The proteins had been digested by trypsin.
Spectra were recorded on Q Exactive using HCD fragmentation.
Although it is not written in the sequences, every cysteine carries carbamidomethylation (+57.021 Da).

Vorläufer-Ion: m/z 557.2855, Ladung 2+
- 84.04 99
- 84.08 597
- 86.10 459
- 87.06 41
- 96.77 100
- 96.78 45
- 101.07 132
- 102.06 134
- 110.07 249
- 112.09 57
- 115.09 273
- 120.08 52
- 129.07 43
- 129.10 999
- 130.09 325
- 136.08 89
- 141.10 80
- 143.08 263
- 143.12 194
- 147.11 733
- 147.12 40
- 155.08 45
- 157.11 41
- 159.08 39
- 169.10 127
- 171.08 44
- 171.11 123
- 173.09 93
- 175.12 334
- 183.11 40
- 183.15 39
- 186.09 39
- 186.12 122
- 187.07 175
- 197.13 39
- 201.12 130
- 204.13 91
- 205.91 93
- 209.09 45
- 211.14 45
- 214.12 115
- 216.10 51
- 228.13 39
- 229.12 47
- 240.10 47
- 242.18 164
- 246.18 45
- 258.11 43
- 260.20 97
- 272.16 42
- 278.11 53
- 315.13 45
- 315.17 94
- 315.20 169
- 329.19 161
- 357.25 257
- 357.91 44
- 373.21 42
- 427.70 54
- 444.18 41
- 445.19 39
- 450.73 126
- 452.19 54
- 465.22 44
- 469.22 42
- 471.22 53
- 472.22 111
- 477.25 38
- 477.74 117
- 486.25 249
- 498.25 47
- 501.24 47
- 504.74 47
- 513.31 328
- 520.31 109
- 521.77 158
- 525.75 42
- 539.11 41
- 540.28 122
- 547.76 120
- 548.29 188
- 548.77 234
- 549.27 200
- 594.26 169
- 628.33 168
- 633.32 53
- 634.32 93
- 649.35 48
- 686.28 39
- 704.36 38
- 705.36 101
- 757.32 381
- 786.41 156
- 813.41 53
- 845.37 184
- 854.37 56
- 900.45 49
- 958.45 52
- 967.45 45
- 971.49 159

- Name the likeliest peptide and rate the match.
  1. AAANHEYPLK | very high

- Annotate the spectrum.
  84.04 imm(E-H2O)
84.08 imm(K-NH3)
86.10 imm(L/I)
87.06 imm(N)
102.06 imm(E)
110.07 imm(H)
115.09 a2
129.10 y1-H2O
130.09 y1-NH3
136.08 imm(Y)
143.08 b2
147.11 y1
183.15 internal-PL-CO
186.09 internal-AN
186.12 a3
211.14 internal-PL
214.12 b3
242.18 y2-H2O
260.20 y2
357.25 y3
427.70 b8²⁺
450.73 y7²⁺
465.22 b5
477.25 y8-H2O²⁺
477.74 y8-NH3²⁺
486.25 y8²⁺
520.31 y4
521.77 y9²⁺
548.29 prec-H2O²⁺
548.77 prec-NH3²⁺
594.26 b6
649.35 y5
757.32 b7
786.41 y6
854.37 b8
900.45 y7
967.45 b9
971.49 y8

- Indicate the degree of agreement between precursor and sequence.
  Using the theoretical m/z of 557.2880, one obtains an error of -4.5 ppm.

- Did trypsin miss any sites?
  No.

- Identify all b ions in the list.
  b2, b3, b5, b6, b7, b8 and b9.